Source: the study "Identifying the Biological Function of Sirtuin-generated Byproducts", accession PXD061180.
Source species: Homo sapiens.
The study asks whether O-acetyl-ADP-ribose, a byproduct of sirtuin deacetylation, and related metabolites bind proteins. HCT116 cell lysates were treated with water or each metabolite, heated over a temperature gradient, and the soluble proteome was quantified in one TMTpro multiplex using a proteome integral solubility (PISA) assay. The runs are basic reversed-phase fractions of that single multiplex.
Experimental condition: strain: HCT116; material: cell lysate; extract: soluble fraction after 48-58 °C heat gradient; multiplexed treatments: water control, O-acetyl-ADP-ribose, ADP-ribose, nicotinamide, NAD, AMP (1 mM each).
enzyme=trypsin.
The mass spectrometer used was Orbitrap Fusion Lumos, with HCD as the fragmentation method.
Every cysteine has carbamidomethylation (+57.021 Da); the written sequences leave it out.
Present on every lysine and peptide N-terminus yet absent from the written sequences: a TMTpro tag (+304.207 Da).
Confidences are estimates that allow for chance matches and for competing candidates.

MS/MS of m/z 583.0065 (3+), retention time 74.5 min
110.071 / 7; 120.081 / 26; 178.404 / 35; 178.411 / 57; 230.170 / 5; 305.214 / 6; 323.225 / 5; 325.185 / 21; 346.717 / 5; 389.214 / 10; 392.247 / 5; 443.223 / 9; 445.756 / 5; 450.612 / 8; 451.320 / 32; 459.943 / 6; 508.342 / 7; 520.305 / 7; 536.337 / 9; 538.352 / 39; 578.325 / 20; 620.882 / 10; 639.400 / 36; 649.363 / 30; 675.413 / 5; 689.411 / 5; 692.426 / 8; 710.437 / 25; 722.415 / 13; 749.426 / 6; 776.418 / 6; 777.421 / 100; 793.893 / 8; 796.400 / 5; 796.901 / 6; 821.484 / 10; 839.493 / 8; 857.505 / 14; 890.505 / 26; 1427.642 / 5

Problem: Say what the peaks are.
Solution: 451.320 (y1); 538.352 (y2); 639.400 (y3); 710.437 (y4); 857.505 (y5); 392.247 (b1); 578.325 (b2); 649.363 (b3); 777.421 (b4); 890.505 (b5); 692.426 (y4-H2O); 346.717 (y4-H2O++); 839.493 (y5-H2O); 749.426 (a4); 120.081 (imm F); 305.214 (whole tag)

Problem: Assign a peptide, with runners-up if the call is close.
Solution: SWAQIFATSK [almost certain, 99%]

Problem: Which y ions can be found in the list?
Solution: y1, y2, y3, y4 and y5.